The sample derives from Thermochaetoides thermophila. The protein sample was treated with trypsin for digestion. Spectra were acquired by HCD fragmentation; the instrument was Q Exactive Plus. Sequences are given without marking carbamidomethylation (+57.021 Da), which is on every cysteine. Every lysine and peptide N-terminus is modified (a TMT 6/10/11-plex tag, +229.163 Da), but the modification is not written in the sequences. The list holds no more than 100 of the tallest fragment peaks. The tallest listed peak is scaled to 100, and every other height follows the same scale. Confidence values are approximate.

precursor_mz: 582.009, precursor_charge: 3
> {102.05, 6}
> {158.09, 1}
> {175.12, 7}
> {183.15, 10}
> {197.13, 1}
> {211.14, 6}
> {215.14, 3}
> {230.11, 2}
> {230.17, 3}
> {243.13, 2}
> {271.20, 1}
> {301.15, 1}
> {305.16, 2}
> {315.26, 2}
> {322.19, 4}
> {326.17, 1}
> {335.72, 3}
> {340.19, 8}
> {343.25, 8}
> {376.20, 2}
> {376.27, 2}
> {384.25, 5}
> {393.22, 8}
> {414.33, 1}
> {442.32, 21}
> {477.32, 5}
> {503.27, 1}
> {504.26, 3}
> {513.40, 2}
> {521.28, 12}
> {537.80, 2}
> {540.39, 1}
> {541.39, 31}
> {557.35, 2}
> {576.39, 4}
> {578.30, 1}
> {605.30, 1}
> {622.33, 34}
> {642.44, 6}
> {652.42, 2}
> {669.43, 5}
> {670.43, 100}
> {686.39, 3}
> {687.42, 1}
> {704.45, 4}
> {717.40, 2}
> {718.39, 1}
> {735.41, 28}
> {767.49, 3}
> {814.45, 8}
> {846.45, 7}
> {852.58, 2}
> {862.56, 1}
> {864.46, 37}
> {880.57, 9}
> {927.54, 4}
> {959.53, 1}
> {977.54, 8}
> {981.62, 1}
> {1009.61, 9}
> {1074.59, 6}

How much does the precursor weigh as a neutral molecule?
1743.005 Da, which is the difference m/z − 1.00728 multiplied by 3.

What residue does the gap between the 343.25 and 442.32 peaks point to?
A difference of 99.07 is observed; it matches valine (V), residue mass 99.07.

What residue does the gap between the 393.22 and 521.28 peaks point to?
With a residue mass of 128.06, glutamine (Q) matches the gap of 128.06.

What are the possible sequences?
IVVEPLELTQAFR (prob. 0.99)

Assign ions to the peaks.
y1 = 175.12, y2 = 322.19, y3 = 393.22, y4 = 521.28, y5 = 622.33, y6 = 735.41, y7 = 864.46, y8 = 977.54, y9 = 1074.59, y9²⁺ = 537.80, b1 = 343.25, b2 = 442.32, b3 = 541.39, b4 = 670.43, b5 = 767.49, b6 = 880.57, b7 = 1009.61, y1-NH3 = 158.09, y2-NH3 = 305.16, y3-NH3 = 376.20, y4-H2O = 503.27, y4-NH3 = 504.26, y5-NH3 = 605.30, y6-H2O = 717.40, y6-NH3 = 718.39, y7-H2O = 846.45, y8-H2O = 959.53, b4-H2O = 652.42, b6-H2O = 862.56, a1 = 315.26, a2 = 414.33, a3 = 513.40, a4 = 642.44, a6 = 852.58, a7 = 981.62, int. PL-CO = 183.15, int. LT-H2O = 197.13, int. PL = 211.14, int. LT = 215.14, int. TQ = 230.11, int. LE = 243.13, int. TQA = 301.15, int. VEP = 326.17, int. EPL = 340.19, imm E = 102.05, cleaved tag = 230.17

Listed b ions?
b1, b2, b3, b4, b5, b6 and b7.

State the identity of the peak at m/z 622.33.
That peak, m/z 622.33, is y5: the last 5 residues (TQAFR), charge 1+.